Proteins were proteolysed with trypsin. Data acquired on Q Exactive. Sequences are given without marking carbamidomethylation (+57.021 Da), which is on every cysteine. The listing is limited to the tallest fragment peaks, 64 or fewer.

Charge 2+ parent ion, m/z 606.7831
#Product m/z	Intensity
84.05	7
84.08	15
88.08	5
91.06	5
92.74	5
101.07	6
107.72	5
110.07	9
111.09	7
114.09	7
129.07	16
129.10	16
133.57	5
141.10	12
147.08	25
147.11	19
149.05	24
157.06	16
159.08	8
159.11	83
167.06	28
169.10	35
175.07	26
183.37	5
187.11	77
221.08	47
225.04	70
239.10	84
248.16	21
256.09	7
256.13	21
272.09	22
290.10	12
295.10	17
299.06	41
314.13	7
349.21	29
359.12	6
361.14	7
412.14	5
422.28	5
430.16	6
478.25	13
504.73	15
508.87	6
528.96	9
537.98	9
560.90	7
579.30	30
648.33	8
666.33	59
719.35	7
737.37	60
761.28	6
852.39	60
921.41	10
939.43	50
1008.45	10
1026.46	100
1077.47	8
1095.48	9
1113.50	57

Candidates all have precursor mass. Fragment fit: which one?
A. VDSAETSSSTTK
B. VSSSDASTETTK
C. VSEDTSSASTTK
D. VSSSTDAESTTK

B
The b and y ion matches total 4 for A, 12 for B, 6 for C and 8 for D.

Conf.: secure, 99%
Peak annotations:
147.11 y1
248.16 y2
349.21 y3
478.25 y4
579.30 y5
666.33 y6
737.37 y7
852.39 y8
939.43 y9
1026.46 y10
1113.50 y11
187.11 b2
129.10 y1-H2O
648.33 y6-H2O
921.41 y9-H2O
1008.45 y10-H2O
504.73 y10-H2O²⁺
1095.48 y11-H2O
169.10 b2-H2O
256.13 b3-H2O
159.11 a2
147.08 int SS-CO
157.06 int SS-H2O
159.08 int AS
175.07 int SS
272.09 int SSD-H2O
290.10 int SSD
361.14 int SSDA
84.05 immonium E-H2O
84.08 immonium K-NH3